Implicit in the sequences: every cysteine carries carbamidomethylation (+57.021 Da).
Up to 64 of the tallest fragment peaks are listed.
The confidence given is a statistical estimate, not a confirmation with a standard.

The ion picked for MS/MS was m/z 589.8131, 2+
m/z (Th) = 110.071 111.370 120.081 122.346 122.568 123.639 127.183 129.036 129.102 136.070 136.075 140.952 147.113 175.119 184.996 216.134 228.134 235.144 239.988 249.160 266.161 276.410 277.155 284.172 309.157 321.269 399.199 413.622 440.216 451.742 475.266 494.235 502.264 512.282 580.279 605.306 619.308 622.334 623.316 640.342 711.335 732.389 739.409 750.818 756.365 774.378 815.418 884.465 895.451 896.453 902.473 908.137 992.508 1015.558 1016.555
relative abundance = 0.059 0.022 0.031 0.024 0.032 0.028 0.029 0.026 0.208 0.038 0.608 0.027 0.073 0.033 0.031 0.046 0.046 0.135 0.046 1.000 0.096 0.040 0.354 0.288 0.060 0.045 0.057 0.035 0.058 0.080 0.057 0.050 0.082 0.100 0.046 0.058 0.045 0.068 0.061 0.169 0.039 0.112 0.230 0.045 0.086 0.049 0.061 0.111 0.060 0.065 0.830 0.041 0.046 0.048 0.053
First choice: YIYVQLDHK
How sure: 99%
Competing matches: none close
Mods: none
Chemical formula: C56H83N13O15
Calculated monoisotopic mass: 1177.6132 Da
Precursor mass error: -1.3 ppm
Explained intensity: 76%
Bond coverage: 8 of 8
Protein match: Uncharacterized protein (Fjoh_0601, A5FMD1)
Position in protein: 932-940
Observed mass: 1177.612 Da
Ion assignments:
  110.07 Imm-H
  129.10 y1-H2O
  136.08 Imm-Y
  147.11 y1
  228.13 VQ internal
  249.16 a2
  266.16 y2-H2O
  277.16 b2
  284.17 y2
  399.20 y3
  440.22 b3
  451.74 y7++
  494.24 QLDH internal
  512.28 y4
  622.33 y5-H2O
  623.32 y5-NH3
  640.34 y5
  739.41 y6
  884.47 y7-H2O
  895.45 b7
  896.45 b7 13C
  902.47 y7
  1015.56 y8
  1016.56 y8 13C

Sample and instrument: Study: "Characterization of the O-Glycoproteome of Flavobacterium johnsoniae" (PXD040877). Species of origin: Flavobacterium johnsoniae UW101. Experimental condition: strain: UW101; extract: SDS-PAGE gel bands, trypsin digest. The protein sample was treated with trypsin for digestion. The instrument in this experiment was Orbitrap Fusion Lumos.